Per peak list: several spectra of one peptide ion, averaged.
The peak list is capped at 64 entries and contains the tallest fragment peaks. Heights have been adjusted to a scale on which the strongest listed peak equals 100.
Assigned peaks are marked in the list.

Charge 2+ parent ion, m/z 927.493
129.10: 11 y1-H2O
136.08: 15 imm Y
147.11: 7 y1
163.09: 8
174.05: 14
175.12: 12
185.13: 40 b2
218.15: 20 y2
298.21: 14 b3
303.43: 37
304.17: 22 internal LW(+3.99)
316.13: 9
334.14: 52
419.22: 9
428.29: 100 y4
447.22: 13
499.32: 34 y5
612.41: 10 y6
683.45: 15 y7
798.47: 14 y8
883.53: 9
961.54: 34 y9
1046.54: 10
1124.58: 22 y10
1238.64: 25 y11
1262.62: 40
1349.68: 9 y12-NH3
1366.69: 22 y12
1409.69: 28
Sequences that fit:
  LALW(+3.99)QNYYDALAPLAK (confidence 99%)
Chemical formula: C88H132N20O24; Calculated monoisotopic mass: 1852.9723 Da; Matched intensity: 63%; Bonds covered: 13 of 15; Protein match: dTDP-4-amino-4,6-dideoxygalactose transaminase (wecE, P27833); Protein positions: 258-273; Residues whose order the peaks leave open: L1-A2, P13-L14

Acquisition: Sample organism: Escherichia coli. Method used for fragmentation: HCD.